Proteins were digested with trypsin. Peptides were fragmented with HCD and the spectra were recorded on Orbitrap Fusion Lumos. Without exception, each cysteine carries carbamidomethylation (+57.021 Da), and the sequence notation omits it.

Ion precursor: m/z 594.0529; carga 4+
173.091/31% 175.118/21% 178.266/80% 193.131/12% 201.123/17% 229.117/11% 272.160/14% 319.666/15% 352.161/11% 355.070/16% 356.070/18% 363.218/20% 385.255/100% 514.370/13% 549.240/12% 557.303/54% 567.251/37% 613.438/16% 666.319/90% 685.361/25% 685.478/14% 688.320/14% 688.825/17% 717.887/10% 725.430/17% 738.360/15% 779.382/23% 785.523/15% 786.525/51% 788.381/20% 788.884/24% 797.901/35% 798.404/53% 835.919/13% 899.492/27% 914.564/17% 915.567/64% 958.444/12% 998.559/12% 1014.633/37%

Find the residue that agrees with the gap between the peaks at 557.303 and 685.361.
Measured gap 128.058 versus residue mass 128.059: a match to glutamine (Q).

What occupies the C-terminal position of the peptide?
R (arginine).

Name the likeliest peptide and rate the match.
1. DVHSQVICEVAHVTLQGDPLR, 99%

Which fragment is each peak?
175.118 -> y1, 193.131 -> y3++, 201.123 -> internal VT, 229.117 -> internal EV, 352.161 -> b3, 385.255 -> y3, 549.240 -> b5-H2O, 557.303 -> y5, 567.251 -> b5, 666.319 -> b6, 685.361 -> y6, 688.320 -> b12++, 688.825 -> b12++ M+1, 717.887 -> y13++, 779.382 -> b14-H2O++, 788.381 -> b14++, 788.884 -> b14++ M+1, 797.901 -> y14++, 798.404 -> y14++ M+1, 835.919 -> b15-H2O++, 899.492 -> y8, 998.559 -> y9